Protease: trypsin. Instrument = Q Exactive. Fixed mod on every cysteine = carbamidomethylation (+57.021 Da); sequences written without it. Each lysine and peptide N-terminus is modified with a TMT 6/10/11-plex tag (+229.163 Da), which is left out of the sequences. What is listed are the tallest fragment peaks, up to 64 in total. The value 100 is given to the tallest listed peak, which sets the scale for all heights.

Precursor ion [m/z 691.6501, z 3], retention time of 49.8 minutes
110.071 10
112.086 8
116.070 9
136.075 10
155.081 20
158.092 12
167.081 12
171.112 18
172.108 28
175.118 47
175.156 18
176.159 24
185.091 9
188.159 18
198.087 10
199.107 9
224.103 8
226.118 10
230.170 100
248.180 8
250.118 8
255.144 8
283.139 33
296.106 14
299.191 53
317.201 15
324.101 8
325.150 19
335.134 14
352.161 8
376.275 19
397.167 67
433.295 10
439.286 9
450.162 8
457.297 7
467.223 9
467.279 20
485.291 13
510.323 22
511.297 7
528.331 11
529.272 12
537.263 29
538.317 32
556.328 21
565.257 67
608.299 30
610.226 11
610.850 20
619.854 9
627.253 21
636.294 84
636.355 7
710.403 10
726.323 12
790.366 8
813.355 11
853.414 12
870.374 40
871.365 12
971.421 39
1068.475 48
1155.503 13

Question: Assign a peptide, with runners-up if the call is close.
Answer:
1. S[Phospho]PAAPGQSPTGSVCYER, 99%

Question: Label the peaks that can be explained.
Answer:
230.170,whole tag
636.294,b4+
397.167,b1+
565.257,b3+
1068.475,y9+
175.118,y1+
870.374,y7+
971.421,y8+
283.139,int. PGQ
538.317,b4-H3PO4+
608.299,a4+
537.263,a3+
627.253,y4+
467.279,b3-H3PO4+
155.081,int. PG
171.112,int. PT-CO
296.106,int. CY-CO
1155.503,y10+
726.323,y5+
167.081,int. SP-H2O
158.092,y1-NH3+
813.355,y6+
610.226,y4-NH3+
136.075,Imm-Y
226.118,int. APG
185.091,int. SP
199.107,int. PT
467.223,y3+
790.366,b6+
324.101,int. CY
112.086,Imm-R-NH3

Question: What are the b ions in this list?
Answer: b1, b3, b4 and b6.